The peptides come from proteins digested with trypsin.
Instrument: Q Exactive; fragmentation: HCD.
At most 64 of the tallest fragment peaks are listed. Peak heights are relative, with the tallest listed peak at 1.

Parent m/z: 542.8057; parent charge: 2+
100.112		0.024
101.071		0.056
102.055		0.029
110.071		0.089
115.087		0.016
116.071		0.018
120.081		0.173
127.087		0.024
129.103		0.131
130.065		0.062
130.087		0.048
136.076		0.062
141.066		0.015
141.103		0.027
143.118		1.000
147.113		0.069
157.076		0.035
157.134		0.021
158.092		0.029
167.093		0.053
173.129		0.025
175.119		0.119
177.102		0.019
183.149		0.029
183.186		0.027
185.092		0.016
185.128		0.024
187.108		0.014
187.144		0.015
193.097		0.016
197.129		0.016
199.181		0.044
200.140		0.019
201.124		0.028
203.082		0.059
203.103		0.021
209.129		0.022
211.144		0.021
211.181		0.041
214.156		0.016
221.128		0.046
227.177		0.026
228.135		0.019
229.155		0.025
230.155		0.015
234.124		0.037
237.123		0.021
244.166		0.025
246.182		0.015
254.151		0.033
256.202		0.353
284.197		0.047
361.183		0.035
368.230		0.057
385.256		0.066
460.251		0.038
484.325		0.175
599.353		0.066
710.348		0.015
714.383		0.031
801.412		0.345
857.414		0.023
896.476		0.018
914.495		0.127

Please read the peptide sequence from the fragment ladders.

The precursor ion (m/z 542.8057, charge 2+) has a neutral mass of 1083.597 Da.

Series: y; read from: C-terminus; start: water plus a proton (19.018):
y1 175.119: +156.101 = R
y3 385.256: +210.137 = a gap that may be L/I + P (this step gives no order)
y4 484.325: +99.069 = V
y5 599.353: +115.028 = D
y6 714.383: +115.030 = D
y7 801.412: +87.029 = S
y8 914.495: +113.083 = L/I
Step from the last y ion to MH+: 170.11 = L/I with the terminal +57.02

That gives (+57.02)-LLSDDV[gap 210.137]R; these steps do not settle the rest. L is written for L/I.

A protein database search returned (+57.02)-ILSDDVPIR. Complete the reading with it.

- PI: calculated 210.137, observed 210.137
Peptide mass: 1083.592 Da (calculated).

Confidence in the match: strong, 90%
Labelled peaks:
| m/z | ion |
|---|---|
| 175.119 | y1 +R |
| 385.256 | y3 +PI |
| 484.325 | y4 +V |
| 599.353 | y5 +D |
| 714.383 | y6 +D |
| 801.412 | y7 +S |
| 914.495 | y8 +L |
| 284.197 | b2 +(+57.02)-IL |
| 158.092 | y1-NH3 |
| 368.230 | y3-NH3 |
| 143.118 | a1 |
| 256.202 | a2 |
| 173.129 | int(LS-CO) |
| 183.149 | int(PI-CO) |
| 197.129 | int(VP) |
| 201.124 | int(LS) |
| 211.144 | int(PI) |